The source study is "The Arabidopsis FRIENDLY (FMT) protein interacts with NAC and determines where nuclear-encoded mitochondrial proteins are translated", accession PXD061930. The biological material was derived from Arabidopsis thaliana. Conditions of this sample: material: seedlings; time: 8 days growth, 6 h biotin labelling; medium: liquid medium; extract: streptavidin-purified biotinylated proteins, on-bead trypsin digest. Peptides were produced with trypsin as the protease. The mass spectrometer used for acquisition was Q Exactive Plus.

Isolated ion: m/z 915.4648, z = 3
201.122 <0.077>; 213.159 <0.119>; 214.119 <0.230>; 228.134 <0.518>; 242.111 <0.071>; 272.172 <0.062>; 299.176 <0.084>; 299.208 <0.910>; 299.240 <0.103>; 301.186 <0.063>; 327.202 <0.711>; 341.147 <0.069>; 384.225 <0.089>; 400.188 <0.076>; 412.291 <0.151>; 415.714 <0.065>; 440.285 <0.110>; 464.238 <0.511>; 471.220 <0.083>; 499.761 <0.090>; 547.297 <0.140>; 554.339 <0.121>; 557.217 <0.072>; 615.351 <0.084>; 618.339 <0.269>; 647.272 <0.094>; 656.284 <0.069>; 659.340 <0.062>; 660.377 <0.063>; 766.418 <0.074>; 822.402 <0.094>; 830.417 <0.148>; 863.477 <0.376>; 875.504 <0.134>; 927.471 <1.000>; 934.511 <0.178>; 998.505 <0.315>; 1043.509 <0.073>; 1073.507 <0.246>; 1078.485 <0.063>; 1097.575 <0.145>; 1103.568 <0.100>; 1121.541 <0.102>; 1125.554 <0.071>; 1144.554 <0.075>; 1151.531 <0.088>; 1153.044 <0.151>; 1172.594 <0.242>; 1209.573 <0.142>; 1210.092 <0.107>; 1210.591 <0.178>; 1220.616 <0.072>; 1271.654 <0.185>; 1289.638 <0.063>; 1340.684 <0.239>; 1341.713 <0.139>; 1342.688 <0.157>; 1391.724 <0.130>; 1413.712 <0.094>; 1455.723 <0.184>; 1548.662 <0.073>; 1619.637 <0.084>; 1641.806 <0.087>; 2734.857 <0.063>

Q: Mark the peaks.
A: {"internal-VI": 213.159, "internal-GGV": 214.119, "b3": 228.134, "a4": 299.208, "b4": 327.202, "a5": 412.291, "y7++": 415.714, "b5": 440.285, "y8++": 464.238, "y9++": 499.761, "y4": 547.297, "y5-CH4SO": 554.339, "y5": 618.339, "b7": 660.377, "y7-CH4SO": 766.418, "y7": 830.417, "y8-CH4SO": 863.477, "y8": 927.471, "y9-CH4SO": 934.511, "y9": 998.505, "y10": 1097.575, "b11": 1103.568, "y21++": 1153.044, "b12-H2O": 1271.654, "b12": 1289.638, "y13": 1340.684, "y14-CH4SO": 1391.724, "y14": 1455.723, "y15": 1641.806}

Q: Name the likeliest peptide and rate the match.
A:
1. IGGVIGYDNTLWN[Deamidated]GSVVAPPDAPM[Oxidation]RK (98%)